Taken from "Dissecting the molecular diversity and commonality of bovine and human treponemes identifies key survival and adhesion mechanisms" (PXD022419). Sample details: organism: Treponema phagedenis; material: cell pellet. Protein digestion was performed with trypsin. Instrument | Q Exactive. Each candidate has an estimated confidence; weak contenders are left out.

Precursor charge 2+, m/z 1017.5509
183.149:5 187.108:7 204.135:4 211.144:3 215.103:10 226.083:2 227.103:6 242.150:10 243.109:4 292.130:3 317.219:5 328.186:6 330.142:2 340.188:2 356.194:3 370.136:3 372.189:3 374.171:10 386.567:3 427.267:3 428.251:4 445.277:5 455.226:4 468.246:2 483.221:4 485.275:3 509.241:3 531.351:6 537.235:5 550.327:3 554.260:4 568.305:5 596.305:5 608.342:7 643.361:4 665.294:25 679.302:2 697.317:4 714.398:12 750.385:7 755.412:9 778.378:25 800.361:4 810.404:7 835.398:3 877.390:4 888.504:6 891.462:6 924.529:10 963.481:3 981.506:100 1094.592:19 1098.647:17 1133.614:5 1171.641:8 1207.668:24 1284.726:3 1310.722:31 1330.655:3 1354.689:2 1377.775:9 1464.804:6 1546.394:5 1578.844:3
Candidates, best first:
1) DVIQNSGILIPEFYQIGK (prob. 0.99)
Modified residues: none; Elemental formula: C94H148N22O28; Error: +1.9 ppm; Share of listed intensity explained: 66%; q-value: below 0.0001; Observed mass: 2033.087 Da
Fragment ions:
- y8, 981.506
- int(PEFYQ), 665.294
- int(PEFYQI), 778.378
- y10, 1207.668
- y9, 1094.592
- int(PEF), 374.171
- int(IQ), 242.150
- b2, 215.103
- y12, 1377.775
- y6, 755.412
- y5, 608.342
- a2, 187.108
- b8-NH3, 810.404
- y13, 1464.804
- b3, 328.186
- int(PE), 227.103
- y3, 317.219
- int(PEFY), 537.235
- int(IP-CO), 183.149
- y4, 445.277
- b11-NH3, 1133.614
- y4-NH3, 428.251
- y2, 204.135
- int(QN), 243.109
- b7-NH3, 697.317
- y14, 1578.844
- int(YQ), 292.130
- y8-H2O, 963.481
- int(NSGI), 372.189
- y4-H2O, 427.267
- int(IQN), 356.194
- int(IP), 211.144
- int(QNS), 330.142
- int(IPE), 340.188